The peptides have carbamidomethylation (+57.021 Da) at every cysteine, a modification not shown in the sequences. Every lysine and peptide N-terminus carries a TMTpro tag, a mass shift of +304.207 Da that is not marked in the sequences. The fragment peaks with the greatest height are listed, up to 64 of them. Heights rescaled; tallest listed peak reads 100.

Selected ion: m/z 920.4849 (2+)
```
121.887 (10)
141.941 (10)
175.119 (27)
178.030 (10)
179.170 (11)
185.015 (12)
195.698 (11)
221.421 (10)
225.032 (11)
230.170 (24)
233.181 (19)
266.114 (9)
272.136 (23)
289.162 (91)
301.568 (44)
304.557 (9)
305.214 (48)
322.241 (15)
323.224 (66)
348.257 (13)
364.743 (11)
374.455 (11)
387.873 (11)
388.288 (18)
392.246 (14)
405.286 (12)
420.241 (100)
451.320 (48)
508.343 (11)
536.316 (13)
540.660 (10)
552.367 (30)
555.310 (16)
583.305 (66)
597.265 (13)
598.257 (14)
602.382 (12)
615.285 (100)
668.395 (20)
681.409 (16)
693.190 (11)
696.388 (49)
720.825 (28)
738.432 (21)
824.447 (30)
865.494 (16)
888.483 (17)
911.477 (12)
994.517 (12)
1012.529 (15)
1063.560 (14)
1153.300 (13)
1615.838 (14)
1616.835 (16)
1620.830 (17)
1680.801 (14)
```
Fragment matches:
m/z 420.24: b1
m/z 583.31: b2
m/z 696.39: b3
m/z 451.32: y1
m/z 305.21: tag ion
m/z 552.37: y2
m/z 824.45: b4
m/z 668.40: a3
m/z 888.48: prec-CH4SO²⁺
m/z 681.41: y3
m/z 555.31: a2
m/z 865.49: y5-CH4SO
m/z 1012.53: b6
m/z 392.25: a1
m/z 994.52: b6-H2O
m/z 911.48: b5
Best hit: DYIQSTM[+15.9949]ETK
Estimated probability: 99%
Modified residues: oxidation on M7
Theoretical neutral mass: 1838.9581 Da
Share of listed intensity explained: 39%
Backbone bonds with an ion: 9 of 9
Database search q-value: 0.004
Neutral mass: 1838.955 Da

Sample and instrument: The sample comes from Rattus norvegicus. Sample conditions: material: whole brain. Protein digestion was performed with trypsin. Instrument = Orbitrap Fusion; fragmentation = HCD.